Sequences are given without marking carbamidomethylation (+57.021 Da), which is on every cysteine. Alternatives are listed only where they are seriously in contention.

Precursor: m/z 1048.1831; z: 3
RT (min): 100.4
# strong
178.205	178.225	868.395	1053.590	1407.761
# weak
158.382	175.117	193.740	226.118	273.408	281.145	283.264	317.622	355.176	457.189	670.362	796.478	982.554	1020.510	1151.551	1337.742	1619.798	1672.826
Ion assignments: y9 1020.510 | y10 +M 1151.551 | y15^2 868.395 | b7 796.478 | b8 +W 982.554 | b9 +A 1053.590 | b12 +PWA 1407.761 | internal PQ 226.118 | internal WAP 355.176 | internal APQC 457.189
Candidate: SLLVVHFWAPWAPQCAQMNEVM(+15.99)AELAK
Assignment confidence: tentative

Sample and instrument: Sample: Homo sapiens. For digestion, trypsin was used. Spectra from Orbitrap Fusion Lumos, fragmentation method HCD.